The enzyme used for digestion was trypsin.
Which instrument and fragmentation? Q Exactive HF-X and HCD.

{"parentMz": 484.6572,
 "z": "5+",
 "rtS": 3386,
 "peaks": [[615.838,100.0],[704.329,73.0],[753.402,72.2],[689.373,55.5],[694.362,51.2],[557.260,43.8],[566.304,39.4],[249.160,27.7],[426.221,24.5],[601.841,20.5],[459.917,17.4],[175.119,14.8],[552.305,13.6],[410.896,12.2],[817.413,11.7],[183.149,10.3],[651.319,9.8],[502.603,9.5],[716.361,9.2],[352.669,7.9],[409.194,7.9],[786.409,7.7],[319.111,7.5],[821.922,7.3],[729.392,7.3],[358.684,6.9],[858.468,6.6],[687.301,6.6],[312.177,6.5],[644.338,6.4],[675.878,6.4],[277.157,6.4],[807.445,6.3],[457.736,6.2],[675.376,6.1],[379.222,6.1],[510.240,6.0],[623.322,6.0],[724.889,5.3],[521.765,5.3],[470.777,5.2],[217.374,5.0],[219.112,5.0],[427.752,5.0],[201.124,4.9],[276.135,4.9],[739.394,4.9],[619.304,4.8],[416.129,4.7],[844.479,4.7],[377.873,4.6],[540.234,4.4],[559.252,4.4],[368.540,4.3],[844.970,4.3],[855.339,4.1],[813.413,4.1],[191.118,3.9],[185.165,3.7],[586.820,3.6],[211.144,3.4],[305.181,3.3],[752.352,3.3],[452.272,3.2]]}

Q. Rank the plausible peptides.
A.
* HRLEDGRGPLVFAGPIFMNHR, 99%

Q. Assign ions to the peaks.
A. 175.12: y1, 312.18: y2, 426.22: y3, 557.26: y4, 704.33: y5, 352.67: y5 2+, 817.41: y6, 457.74: y7 2+, 521.77: y9 2+, 651.32: b5, 566.30: b10 2+, 377.87: b10 3+, 615.84: b11 2+, 410.90: b11 3+, 689.37: b12 2+, 459.92: b12 3+, 724.89: b13 2+, 753.40: b14 2+, 502.60: b14 3+, 858.47: b16 2+, 409.19: y3-NH3, 540.23: y4-NH3, 687.30: y5-NH3, 623.32: a5, 183.15: int(PL-CO), 191.12: int(FA-CO), 211.14: int(PL), 219.11: int(FA), 276.14: int(FAG)

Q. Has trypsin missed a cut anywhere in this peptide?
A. 2 missed, following R2 and R7.

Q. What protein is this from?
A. E3 ubiquitin-protein ligase MYCBP2 (Mycbp2, Q7TPH6), residues 870 to 890.

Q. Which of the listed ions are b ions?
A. b5, b10, b11, b12, b13, b14 and b16.